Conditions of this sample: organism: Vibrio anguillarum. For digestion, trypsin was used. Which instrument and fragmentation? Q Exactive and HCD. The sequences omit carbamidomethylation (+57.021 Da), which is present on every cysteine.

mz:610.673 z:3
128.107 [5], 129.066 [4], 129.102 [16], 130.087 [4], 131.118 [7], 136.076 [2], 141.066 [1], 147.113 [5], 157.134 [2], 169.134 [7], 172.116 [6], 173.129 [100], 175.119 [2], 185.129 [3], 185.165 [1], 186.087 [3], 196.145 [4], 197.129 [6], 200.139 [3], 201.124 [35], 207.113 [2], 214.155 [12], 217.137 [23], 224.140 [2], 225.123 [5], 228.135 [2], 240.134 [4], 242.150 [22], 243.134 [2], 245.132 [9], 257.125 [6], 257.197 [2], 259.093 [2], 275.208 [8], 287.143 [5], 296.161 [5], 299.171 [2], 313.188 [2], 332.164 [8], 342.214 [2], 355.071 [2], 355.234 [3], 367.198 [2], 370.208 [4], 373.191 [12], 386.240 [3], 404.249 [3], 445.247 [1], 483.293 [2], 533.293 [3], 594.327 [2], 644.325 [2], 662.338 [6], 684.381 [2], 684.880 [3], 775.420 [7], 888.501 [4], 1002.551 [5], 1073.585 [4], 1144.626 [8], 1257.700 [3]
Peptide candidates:
- SLMLQIAANLIEEEKK [0.99]
Modified residues: none; Elemental formula: C80H140N20O26S; Intensity explained: 83%; Backbone bonds with an ion: 14 of 15; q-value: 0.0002; Neutral mass: 1828.997 Da; Stretches of unproven order: S1-L2
What each peak is:
173.129	a2
201.124	b2
217.137	int LM-28
242.150	int LQ
129.102	y1-18
373.191	int MLQ
214.155	int LQ-28
245.132	int LM
332.164	b3
1144.626	y10
275.208	y2
775.420	y6
662.338	y5
257.125	int AAN
147.113	y1
1002.551	y8
225.123	int IE-18
1073.585	y9
370.208	int IAAN
130.087	y1-17
888.501	y7
404.249	y3
533.293	y4
1257.700	y11
186.087	int AN
185.129	int IA
386.240	y3-18
355.234	int LQI
684.880	y12-17^2+
200.139	int NL-28
684.381	y12-18^2+
299.171	int ANL
313.188	int QIA
644.325	y5-18
259.093	int EE
243.134	int IE
228.135	int NL
157.134	int IA-28
257.197	y2-18
445.247	b4